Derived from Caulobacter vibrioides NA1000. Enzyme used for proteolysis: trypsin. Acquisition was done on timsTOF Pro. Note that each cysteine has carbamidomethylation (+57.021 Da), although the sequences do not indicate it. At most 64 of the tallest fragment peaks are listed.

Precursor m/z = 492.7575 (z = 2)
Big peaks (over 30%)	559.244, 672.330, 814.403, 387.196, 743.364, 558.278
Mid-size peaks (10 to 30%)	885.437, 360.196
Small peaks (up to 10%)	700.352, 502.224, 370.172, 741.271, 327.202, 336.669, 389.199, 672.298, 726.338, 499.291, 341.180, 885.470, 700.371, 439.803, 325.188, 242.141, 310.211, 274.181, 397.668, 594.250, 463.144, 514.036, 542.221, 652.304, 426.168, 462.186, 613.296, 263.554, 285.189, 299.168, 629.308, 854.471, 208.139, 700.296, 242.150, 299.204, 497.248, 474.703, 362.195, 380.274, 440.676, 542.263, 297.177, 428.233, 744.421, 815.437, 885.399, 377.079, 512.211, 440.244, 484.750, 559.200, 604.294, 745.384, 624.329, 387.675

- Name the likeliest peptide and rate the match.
  1) VAAALGDPDR (prob. 99%)

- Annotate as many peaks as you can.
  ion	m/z
b3	242.150
internal AAAL	327.202
y6²⁺	336.669
y3-NH3	370.172
y3	387.196
y4	502.224
y5-NH3	542.221
y5	559.244
y6	672.330
y7-NH3	726.338
y7	743.364
y8	814.403
y9	885.437

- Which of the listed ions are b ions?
  b3.